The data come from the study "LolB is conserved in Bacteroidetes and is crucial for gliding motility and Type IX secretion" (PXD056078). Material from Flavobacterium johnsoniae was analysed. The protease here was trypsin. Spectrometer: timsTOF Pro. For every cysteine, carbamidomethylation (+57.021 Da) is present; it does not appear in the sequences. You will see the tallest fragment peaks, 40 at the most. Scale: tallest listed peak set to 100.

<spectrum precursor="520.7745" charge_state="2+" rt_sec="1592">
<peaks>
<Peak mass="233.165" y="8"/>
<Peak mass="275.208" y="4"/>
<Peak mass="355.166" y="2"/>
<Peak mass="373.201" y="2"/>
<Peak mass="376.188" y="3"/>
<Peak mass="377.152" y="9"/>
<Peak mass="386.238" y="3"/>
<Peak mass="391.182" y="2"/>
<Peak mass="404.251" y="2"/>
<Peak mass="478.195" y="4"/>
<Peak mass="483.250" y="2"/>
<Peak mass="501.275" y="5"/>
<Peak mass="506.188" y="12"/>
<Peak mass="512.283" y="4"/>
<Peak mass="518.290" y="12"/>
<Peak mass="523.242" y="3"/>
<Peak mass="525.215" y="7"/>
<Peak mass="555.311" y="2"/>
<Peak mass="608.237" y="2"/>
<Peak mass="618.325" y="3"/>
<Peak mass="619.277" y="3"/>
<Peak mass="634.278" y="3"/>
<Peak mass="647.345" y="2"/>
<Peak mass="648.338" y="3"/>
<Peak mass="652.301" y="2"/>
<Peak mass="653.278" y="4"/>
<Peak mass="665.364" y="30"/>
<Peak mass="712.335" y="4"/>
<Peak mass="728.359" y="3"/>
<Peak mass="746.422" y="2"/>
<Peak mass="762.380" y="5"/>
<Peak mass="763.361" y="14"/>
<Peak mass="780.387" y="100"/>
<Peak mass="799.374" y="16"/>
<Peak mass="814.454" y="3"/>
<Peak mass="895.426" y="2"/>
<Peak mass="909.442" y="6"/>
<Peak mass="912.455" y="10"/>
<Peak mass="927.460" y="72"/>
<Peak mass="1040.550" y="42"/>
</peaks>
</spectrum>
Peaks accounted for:
275.208 → y2 +KK
404.251 → y3 +E
518.290 → y4 +N
665.364 → y5 +F
780.387 → y6 +D
927.460 → y7 +F
376.188 → b3 +LFD
386.238 → y3-18
647.345 → y5-18
648.338 → y5-17
762.380 → y6-18
763.361 → y6-17
909.442 → y7-18
233.165 → a2
506.188 → internal DFNE
Proposed peptides:
  LFDFNEKK	confident
Error: +0.6 ppm
Explained intensity: 67%
Bonds covered: 6 of 7
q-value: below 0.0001
Protein match: Kdo domain containing protein (SAMN05444388_105263, A0A1M5P7I4)
Measured neutral mass: 1039.534 Da
Order not shown by the fragments: none